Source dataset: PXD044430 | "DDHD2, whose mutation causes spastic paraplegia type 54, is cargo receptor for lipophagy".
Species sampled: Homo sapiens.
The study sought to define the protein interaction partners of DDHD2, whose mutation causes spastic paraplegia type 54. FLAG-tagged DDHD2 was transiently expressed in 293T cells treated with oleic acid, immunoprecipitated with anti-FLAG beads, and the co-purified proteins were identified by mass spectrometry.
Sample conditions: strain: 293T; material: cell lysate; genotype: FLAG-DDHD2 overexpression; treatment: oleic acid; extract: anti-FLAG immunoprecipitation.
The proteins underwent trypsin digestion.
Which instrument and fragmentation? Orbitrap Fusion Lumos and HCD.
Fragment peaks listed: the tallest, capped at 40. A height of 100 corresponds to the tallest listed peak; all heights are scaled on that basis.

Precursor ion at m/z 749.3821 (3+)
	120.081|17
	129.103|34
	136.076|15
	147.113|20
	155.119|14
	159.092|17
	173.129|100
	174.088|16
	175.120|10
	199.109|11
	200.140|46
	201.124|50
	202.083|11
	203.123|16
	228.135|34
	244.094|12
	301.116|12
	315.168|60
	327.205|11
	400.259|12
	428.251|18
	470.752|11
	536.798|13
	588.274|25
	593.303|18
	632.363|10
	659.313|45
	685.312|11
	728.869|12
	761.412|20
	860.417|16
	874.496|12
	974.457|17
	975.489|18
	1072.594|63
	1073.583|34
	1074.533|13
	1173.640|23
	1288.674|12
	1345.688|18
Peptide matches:
  SLNIVMDQGDTPTLEEDLKK (99%)
Modifications: none
Elemental formula: C95H160N24O36S
Calculated monoisotopic mass: 2245.1148 Da
Explained intensity: 67%
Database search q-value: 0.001
Protein match: Triacylglycerol hydrolase DDHD2 (DDHD2, O94830)
Residues: 377-396
Observed mass: 2245.124 Da
Termini: one end was not made by the enzyme
Residues whose order the peaks leave open: S1-L2, M6-Q8, P12-T13, E16-K19
Peaks accounted for: 147.113 = y1, 632.363 = y5, 761.412 = y6, 874.496 = y7, 1072.594 = y9, 536.798 = y9²⁺, 1173.640 = y10, 1288.674 = y11, 1345.688 = y12, 860.417 = y15²⁺, 201.124 = b2, 315.168 = b3, 428.251 = b4, 129.103 = y1-H2O, 728.869 = y13-NH3²⁺, 173.129 = a2, 400.259 = a4, 199.109 = TP internal, 200.140 = LN-CO internal, 228.135 = LN internal, 244.094 = DQ internal, 301.116 = DQG internal, 327.205 = NIV internal